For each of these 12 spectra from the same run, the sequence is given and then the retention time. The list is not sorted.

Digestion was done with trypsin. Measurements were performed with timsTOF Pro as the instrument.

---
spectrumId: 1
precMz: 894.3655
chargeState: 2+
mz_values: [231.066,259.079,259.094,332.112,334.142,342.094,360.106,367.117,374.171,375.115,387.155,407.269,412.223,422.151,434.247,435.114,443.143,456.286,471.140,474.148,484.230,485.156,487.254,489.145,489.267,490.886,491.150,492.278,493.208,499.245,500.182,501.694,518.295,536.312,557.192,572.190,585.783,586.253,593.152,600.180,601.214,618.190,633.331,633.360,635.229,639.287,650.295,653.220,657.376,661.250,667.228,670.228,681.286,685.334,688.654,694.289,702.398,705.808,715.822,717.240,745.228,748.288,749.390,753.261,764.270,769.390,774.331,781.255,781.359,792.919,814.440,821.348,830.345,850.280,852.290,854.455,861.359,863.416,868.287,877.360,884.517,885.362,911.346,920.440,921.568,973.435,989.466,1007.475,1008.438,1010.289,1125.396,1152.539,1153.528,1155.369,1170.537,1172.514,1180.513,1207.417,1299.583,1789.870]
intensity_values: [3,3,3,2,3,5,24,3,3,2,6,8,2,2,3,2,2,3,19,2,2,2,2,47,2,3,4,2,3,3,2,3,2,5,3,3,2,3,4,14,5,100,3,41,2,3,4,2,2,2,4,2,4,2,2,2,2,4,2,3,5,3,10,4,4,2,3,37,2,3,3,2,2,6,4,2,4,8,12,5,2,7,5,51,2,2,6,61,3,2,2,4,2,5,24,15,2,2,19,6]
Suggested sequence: (ac)-SDDEEYSGDDPEFIK
Match confidence: high, 99%
Fragment matches:
b5: 618.19
y9: 1007.48
y8: 920.44
b4: 489.15
y5: 633.36
b6: 781.26
y10: 1170.54
b3: 360.11
b4-H2O: 471.14
y11: 1299.58
b5-H2O: 600.18
b7: 868.29
y7: 863.42
y3: 407.27
precursor-H2O++: 885.36
b7-H2O: 850.28
y9-H2O: 989.47
b10: 1155.37
b3-H2O: 342.09
y4: 536.31
y11++: 650.30
a6: 753.26
y10-H2O: 1152.54
y12-H2O++: 705.81
int PEF: 374.17
int EE: 259.09
int SGDD: 375.12
int PEFI: 487.25
a3: 332.11
y4-H2O: 518.30
Recorded at 24.6 min

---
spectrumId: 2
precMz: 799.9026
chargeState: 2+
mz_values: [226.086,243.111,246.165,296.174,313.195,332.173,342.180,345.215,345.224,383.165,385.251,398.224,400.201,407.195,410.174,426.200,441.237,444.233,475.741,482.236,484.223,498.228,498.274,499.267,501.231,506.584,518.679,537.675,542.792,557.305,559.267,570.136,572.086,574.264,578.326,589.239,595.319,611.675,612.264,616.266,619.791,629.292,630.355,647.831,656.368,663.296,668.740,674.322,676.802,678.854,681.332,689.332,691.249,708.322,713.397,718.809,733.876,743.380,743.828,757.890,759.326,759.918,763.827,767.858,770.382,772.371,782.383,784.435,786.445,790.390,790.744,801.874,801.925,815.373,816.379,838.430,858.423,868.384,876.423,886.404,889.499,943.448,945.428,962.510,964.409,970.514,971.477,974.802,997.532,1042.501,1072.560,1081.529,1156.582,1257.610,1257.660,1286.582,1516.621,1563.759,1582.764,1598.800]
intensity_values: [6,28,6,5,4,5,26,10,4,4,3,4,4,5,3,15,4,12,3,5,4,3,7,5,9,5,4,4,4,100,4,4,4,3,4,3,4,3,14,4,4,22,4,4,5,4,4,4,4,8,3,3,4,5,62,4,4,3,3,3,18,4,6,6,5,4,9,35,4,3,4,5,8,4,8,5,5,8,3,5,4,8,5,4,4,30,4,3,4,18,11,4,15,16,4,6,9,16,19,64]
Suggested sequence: NQVTGEWAGVPDVAR
Match confidence: high, 99%
Fragment matches:
y5: 557.31
precursor: 1598.80
y7: 713.40
y8: 784.44
y9: 970.51
b2: 243.11
b3: 342.18
b6: 629.29
b10: 1042.50
y12: 1257.61
y11: 1156.58
b4-NH3: 426.20
b6-NH3: 612.26
y13++: 678.85
b2-NH3: 226.09
b8: 886.40
b5-H2O: 482.24
y6: 656.37
b7: 815.37
y14-H2O++: 733.88
y3: 345.22
Recorded at 22.5 min

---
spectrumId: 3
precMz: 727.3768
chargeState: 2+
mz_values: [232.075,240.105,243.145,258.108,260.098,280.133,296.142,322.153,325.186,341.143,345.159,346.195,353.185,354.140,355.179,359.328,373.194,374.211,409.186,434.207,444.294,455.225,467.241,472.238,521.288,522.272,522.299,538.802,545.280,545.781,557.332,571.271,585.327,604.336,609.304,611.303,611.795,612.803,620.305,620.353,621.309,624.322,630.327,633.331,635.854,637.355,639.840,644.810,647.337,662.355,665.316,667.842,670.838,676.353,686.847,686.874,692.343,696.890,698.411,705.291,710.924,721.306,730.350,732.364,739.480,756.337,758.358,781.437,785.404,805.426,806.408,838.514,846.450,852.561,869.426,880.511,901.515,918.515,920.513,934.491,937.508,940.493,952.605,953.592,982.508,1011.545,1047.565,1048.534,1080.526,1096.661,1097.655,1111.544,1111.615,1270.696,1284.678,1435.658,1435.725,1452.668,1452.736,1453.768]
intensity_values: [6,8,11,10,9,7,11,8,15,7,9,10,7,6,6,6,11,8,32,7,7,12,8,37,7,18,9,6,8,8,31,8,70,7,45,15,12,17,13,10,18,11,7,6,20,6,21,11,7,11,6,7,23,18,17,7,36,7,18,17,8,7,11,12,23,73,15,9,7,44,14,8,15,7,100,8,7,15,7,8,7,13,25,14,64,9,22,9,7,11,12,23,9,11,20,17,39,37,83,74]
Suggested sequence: LTQELIM(ox)SLSM(ox)R
Match confidence: high, 99%
Fragment matches:
y7: 869.43
y6: 756.34
b5: 585.33
y8: 982.51
y5: 609.30
y7-CH4SO: 805.43
b4: 472.24
y6-CH4SO: 692.34
y3: 409.19
a5: 557.33
y11++: 670.84
y9: 1111.54
y4: 522.27
b6: 698.41
y10-H2O++: 611.30
y8-CH4SO: 918.52
b3-H2O: 325.19
y10++: 620.31
y10-NH3++: 611.80
y2: 322.15
int LIM(ox): 374.21
Recorded at 24.1 min

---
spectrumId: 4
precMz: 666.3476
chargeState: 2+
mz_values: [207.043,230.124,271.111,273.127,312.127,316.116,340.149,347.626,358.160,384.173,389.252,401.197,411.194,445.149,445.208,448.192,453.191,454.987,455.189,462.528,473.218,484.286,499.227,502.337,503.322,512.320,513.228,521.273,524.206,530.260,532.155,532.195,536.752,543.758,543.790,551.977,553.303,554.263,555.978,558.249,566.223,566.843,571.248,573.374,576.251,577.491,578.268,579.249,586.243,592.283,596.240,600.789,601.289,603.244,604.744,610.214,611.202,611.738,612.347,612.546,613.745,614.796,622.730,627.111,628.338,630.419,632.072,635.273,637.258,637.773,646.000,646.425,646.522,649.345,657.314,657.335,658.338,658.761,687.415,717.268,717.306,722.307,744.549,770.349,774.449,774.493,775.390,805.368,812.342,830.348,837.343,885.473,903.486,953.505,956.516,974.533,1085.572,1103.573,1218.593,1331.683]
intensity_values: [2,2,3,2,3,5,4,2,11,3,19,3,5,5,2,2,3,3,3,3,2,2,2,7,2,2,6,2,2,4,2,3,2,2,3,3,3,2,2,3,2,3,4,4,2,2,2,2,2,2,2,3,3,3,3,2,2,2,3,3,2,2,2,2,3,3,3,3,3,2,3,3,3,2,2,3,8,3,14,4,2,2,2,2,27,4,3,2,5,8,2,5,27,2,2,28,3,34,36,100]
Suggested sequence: LDEAESNALKGGK
Match confidence: high, 99%
Fragment matches:
precursor: 1331.68
y12: 1218.59
y11: 1103.57
y10: 974.53
y9: 903.49
y8: 774.45
y4: 389.25
y7: 687.42
b3: 358.16
b8: 830.35
y5: 502.34
b4-H2O: 411.19
b8-H2O: 812.34
int DEA: 316.12
y9-H2O: 885.47
b3-H2O: 340.15
y6: 573.37
b5: 558.25
y12-NH3++: 601.29
precursor-H2O++: 657.34
y11-H2O: 1085.57
y12-H2O++: 600.79
y10-H2O: 956.52
Recorded at 2.5 min

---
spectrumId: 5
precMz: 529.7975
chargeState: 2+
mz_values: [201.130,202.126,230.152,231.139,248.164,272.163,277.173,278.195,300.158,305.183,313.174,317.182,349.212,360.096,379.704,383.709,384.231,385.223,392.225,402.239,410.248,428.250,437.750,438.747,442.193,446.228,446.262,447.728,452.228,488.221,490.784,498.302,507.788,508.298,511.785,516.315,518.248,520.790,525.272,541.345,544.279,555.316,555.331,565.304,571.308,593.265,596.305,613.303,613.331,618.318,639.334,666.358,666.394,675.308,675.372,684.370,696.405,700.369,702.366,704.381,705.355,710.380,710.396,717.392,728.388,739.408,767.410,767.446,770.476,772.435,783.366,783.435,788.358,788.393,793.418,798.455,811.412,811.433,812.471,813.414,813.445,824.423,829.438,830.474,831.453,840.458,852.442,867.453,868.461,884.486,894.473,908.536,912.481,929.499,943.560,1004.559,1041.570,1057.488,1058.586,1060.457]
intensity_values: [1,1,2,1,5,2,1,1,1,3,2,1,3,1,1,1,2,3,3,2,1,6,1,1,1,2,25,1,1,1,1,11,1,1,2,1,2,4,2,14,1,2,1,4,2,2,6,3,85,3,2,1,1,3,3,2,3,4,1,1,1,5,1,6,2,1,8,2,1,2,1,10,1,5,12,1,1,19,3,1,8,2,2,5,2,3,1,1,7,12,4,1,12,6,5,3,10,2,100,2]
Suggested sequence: DLLRDPTTK
Match confidence: high, 99%
Fragment matches:
precursor: 1058.59
b5: 613.33
y4: 446.26
b7: 811.43
a8: 884.49
b8: 912.48
b7-H2O: 793.42
b4: 498.30
a7: 783.44
y7-NH3: 813.45
y6: 717.39
b5-NH3: 596.31
y4-H2O: 428.25
b6: 710.38
y8: 943.56
y7: 830.47
y2: 248.16
precursor-H2O++: 520.79
b8-H2O: 894.47
y6-NH3: 700.37
int LRD: 385.22
y7-H2O: 812.47
y3: 349.21
y2-H2O: 230.15
int PTT: 300.16
Recorded at 12.1 min

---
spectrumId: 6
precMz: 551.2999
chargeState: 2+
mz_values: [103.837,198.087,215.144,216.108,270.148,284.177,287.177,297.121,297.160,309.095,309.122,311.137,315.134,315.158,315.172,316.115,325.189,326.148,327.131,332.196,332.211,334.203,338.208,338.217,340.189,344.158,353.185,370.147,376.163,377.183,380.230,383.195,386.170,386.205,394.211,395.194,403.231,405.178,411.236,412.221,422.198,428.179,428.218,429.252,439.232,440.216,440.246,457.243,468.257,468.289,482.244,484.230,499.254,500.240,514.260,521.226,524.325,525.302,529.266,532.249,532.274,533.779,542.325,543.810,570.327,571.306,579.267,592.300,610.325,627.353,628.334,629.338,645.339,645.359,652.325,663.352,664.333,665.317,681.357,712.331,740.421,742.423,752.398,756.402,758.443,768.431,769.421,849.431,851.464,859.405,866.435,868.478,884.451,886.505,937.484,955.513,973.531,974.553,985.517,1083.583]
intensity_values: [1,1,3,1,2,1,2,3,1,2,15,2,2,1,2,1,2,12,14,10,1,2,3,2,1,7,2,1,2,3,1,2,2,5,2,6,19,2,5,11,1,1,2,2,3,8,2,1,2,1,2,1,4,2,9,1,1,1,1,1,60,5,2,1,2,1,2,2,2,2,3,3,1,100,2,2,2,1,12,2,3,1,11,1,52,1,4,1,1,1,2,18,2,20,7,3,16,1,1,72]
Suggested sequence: QSQILEANAK
Match confidence: high, 99%
Fragment matches:
y6: 645.36
y5: 532.27
y7: 758.44
y8: 886.51
y4: 403.23
y9: 973.53
b3-NH3: 327.13
b3-H2O: 326.15
b6-H2O: 681.36
b7-H2O: 752.40
y3: 332.20
y5-H2O: 514.26
b4-NH3: 440.22
b9-H2O: 937.48
b3: 344.16
y4-NH3: 386.21
b4-H2O: 439.23
y6-NH3: 628.33
int EAN-H2O: 297.12
b8-H2O: 866.44
int EAN: 315.13
y6-H2O: 627.35
int LEAN: 428.22
int EANA: 386.17
b8: 884.45
b5: 570.33
b4: 457.24
b2-H2O: 198.09
Recorded at 9.1 min

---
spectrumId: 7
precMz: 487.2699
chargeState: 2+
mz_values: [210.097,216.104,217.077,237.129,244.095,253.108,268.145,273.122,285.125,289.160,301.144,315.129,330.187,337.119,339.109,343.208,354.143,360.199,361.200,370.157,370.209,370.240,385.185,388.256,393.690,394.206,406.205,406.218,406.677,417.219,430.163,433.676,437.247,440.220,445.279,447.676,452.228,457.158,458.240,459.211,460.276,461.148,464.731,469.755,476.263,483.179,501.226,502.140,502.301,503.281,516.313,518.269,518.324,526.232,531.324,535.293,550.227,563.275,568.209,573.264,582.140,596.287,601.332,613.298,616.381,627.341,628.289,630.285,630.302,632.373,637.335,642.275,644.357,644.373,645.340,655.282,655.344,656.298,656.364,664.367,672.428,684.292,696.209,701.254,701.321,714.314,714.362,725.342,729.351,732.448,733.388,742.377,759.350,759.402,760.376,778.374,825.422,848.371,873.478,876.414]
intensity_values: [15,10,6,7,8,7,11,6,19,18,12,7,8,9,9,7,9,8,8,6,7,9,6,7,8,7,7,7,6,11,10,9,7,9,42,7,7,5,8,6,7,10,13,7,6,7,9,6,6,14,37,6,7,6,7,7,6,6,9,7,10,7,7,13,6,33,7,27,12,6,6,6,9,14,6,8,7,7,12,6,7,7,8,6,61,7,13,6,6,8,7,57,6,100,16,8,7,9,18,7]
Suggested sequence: TLDQAGQLK
Match confidence: high, 98%
Fragment matches:
y7: 759.40
y7-NH3: 742.38
y4: 445.28
y5: 516.31
y6-NH3: 627.34
y6: 644.37
b4-H2O: 440.22
int DQA: 315.13
int AGQL: 370.21
y3: 388.26
int QAGQ: 385.19
Recorded at 9.9 min

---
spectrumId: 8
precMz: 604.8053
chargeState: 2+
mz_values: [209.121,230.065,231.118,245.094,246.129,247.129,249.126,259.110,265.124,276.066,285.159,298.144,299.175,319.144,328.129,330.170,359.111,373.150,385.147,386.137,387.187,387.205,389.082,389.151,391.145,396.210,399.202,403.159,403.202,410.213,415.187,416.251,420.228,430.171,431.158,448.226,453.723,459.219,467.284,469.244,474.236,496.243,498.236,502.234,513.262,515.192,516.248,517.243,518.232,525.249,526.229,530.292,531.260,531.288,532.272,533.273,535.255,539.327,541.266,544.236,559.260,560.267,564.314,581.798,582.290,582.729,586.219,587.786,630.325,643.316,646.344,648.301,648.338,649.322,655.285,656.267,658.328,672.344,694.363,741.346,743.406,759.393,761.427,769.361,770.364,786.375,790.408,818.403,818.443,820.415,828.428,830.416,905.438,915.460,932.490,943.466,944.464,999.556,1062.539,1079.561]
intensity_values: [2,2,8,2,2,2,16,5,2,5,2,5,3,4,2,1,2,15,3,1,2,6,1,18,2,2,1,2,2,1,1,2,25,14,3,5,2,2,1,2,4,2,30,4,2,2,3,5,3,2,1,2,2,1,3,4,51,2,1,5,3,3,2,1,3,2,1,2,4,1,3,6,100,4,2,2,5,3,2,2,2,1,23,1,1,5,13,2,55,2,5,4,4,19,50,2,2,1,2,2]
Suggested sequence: EFNGLLDC(cam)LK
Match confidence: high, 99%
Fragment matches:
y5: 648.34
y7: 818.44
y4: 535.26
y8: 932.49
y3: 420.23
y6: 761.43
y8-NH3: 915.46
int LDC(cam): 389.15
a2: 249.13
b3-H2O: 373.15
b4-H2O: 430.17
b2-H2O: 259.11
b5-NH3: 544.24
int DC(cam): 276.07
y4-H2O: 517.24
y5-H2O: 630.33
int LLDC(cam): 502.23
b4-NH3: 431.16
y4-NH3: 518.23
int NGL: 285.16
y6-H2O: 743.41
y9-NH3: 1062.54
y3-NH3: 403.20
y9: 1079.56
Recorded at 26.4 min

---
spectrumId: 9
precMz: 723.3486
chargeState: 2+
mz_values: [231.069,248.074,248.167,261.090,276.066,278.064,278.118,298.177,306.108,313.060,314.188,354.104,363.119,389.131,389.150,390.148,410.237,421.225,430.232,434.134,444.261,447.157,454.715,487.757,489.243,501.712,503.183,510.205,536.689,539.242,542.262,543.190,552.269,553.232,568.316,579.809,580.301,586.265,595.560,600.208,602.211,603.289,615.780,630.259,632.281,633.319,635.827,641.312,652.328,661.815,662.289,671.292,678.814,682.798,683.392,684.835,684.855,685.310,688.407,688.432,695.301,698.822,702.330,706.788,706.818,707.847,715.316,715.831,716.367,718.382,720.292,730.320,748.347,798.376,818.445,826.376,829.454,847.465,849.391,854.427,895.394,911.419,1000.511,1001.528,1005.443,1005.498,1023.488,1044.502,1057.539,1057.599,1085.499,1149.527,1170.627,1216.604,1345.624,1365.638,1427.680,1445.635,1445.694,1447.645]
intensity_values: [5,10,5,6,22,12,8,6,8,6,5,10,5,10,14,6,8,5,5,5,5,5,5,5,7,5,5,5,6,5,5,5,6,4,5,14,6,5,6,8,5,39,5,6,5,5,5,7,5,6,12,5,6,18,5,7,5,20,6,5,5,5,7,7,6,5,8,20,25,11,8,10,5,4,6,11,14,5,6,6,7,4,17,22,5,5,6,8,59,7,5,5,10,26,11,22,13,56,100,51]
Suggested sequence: C(cam)DIGGNLLNNNNK
Match confidence: high, 99%
Fragment matches:
y10: 1057.54
y5: 603.29
y6: 716.37
b2: 276.07
y9: 1000.51
b3: 389.15
y7: 829.45
b8-NH3: 826.38
a2: 248.07
b7: 730.32
y11: 1170.63
b6-NH3: 600.21
a7: 702.33
y4: 489.24
y5-NH3: 586.27
Recorded at 17.2 min

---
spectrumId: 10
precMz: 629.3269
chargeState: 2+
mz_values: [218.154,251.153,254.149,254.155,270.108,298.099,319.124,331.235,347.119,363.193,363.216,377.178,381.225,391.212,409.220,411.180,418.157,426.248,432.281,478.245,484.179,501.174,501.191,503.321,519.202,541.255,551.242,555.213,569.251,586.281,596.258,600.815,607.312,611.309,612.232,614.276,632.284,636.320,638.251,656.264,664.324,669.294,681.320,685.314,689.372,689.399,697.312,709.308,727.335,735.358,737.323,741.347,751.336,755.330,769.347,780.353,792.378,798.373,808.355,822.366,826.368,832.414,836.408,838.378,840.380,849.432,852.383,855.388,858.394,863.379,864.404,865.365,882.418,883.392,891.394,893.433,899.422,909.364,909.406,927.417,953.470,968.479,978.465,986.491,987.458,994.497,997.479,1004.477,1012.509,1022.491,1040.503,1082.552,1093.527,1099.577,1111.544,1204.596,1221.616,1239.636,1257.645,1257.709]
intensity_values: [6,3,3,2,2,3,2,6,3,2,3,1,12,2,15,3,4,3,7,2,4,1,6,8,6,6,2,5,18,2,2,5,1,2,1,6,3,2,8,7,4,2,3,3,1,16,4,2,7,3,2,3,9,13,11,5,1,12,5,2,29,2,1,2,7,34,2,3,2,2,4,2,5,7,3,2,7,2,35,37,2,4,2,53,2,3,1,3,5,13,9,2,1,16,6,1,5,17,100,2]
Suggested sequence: GTLHC(cam)WATIAK
Match confidence: high, 99%
Fragment matches:
precursor: 1257.65
y8: 986.49
b8: 927.42
b8-H2O: 909.41
y7: 849.43
b7: 826.37
b5: 569.25
y9: 1099.58
y6: 689.40
b4: 409.22
b6: 755.33
b9-H2O: 1022.49
a4: 381.23
a7: 798.37
b9: 1040.50
y5: 503.32
y4: 432.28
a8: 899.42
a6: 727.34
a5: 541.26
int C(cam)WAT: 519.20
b10: 1111.54
y3: 331.24
b7-H2O: 808.36
int HC(cam)WA: 555.21
y10++: 600.82
a9: 1012.51
int C(cam)WA: 418.16
y8-H2O: 968.48
int HC(cam)W: 484.18
int HC(cam): 298.10
int LHC(cam): 411.18
int C(cam)W: 347.12
int LH: 251.15
b3-H2O: 254.15
int C(cam)W-CO: 319.12
y9-NH3: 1082.55
b4-H2O: 391.21
b5-H2O: 551.24
b6-H2O: 737.32
b10-H2O: 1093.53
Recorded at 14.8 min

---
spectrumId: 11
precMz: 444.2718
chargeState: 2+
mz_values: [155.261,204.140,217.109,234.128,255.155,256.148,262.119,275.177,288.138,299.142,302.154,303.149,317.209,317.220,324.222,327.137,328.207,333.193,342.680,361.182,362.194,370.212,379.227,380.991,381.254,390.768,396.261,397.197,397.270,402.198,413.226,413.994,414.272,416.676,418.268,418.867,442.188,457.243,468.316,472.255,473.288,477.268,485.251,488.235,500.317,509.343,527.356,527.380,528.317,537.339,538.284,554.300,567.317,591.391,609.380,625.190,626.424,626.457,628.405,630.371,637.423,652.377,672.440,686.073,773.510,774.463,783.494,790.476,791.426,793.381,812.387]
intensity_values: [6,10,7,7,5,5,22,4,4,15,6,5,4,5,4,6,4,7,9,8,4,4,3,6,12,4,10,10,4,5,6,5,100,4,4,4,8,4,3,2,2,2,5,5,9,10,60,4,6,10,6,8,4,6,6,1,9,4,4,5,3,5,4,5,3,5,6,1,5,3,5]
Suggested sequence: NFVLPIGK
Match confidence: fairly high, 95%
Fragment matches:
y4: 414.27
y5: 527.36
b2: 262.12
y4-H2O: 396.26
y6: 626.42
b5-NH3: 554.30
a3: 333.19
y3: 317.22
b4-NH3: 457.24
Recorded at 23.6 min

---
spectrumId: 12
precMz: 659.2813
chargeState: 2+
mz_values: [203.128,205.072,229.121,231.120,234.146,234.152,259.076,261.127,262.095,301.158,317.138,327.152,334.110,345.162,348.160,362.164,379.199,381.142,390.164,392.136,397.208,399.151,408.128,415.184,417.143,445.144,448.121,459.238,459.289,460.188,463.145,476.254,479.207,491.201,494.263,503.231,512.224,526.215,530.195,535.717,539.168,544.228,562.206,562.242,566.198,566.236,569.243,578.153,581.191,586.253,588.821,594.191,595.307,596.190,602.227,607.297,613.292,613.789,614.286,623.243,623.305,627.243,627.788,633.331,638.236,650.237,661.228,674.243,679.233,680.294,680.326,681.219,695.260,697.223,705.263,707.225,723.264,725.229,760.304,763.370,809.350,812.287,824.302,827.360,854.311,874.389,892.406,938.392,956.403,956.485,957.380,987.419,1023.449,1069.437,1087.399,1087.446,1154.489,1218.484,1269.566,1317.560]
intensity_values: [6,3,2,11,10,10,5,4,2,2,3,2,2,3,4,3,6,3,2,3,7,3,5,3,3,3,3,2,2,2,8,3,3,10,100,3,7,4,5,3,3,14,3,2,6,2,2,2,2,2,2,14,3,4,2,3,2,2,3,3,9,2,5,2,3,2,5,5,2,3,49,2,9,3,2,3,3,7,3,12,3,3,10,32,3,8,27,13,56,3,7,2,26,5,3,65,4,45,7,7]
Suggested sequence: VMMEM(ox)GEPYSK
Match confidence: high, 99%
Fragment matches:
y4: 494.26
y9: 1087.45
y8: 956.40
y6: 680.33
y10: 1218.48
y7: 827.36
y8-CH4SO: 892.41
y9-CH4SO: 1023.45
y9++: 544.23
y8-H2O: 938.39
b2: 231.12
y2: 234.15
b4: 491.20
b7: 824.30
b6: 695.26
y5: 623.31
y9-CH4SO++: 512.22
precursor: 1317.56
y3: 397.21
y3-H2O: 379.20
int MEM(ox): 408.13
y9-H2O: 1069.44
y10-CH4SO: 1154.49
b7-CH4SO: 760.30
y4-H2O: 476.25
y9-NH3++: 535.72
int MMEM(ox): 539.17
y7-H2O: 809.35
b5: 638.24
int EM(ox)G: 334.11
int EPY: 390.16
Recorded at 13.3 min